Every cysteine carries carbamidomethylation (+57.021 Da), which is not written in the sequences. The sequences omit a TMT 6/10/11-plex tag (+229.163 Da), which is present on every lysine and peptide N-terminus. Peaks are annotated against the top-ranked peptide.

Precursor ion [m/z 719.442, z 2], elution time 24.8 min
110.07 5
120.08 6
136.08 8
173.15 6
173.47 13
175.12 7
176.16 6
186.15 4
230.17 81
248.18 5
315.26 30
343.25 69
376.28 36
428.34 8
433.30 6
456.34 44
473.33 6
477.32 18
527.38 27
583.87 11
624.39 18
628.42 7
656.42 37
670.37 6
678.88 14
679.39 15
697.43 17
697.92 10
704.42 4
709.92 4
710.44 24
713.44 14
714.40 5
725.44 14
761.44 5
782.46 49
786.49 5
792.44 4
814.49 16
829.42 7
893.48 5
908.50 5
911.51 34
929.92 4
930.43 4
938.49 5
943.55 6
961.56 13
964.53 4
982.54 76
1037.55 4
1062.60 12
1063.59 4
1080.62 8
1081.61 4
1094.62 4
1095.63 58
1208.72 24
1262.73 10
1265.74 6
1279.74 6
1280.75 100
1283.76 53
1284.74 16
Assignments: 376.28 = y1 +K, 477.32 = y2 +T, 624.39 = y3 +F, 725.44 = y4 +T, 782.46 = y5 +G, 911.51 = y6 +E, 982.54 = y7 +A, 1095.63 = y8 +I, 343.25 = b1 +L, 456.34 = b2 +I, 527.38 = b3 +A, 656.42 = b4 +E, 713.44 = b5 +G, 814.49 = b6 +T, 961.56 = b7 +F, 1062.60 = b8 +T, 964.53 = y7-H2O, 943.55 = b7-H2O, 315.26 = a1, 428.34 = a2, 628.42 = a4, 710.44 = p-H2O++, 120.08 = F immonium, 230.17 = intact tag
Proposed sequence: LIAEGTFTK
Posterior probability: 0.99
Modified residues: only the fixed ones; Molecular formula: C61[13C]8H114N12[15N]2O18; Theoretical neutral mass: 1436.8645 Da; Explained intensity: 62%; Bonds covered: 8 of 8; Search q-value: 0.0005; Source protein: 2-oxoglutarate dehydrogenase, mitochondrial (CHLRE_12g537200v5, A0A2K3D581)

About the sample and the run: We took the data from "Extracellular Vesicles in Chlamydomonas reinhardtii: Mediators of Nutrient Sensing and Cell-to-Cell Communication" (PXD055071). The sample is from Chlamydomonas reinhardtii. Sample conditions: material: extracellular vesicles from culture medium. Protease used: trypsin. Fragmentation was carried out by HCD, with Orbitrap Fusion as the instrument.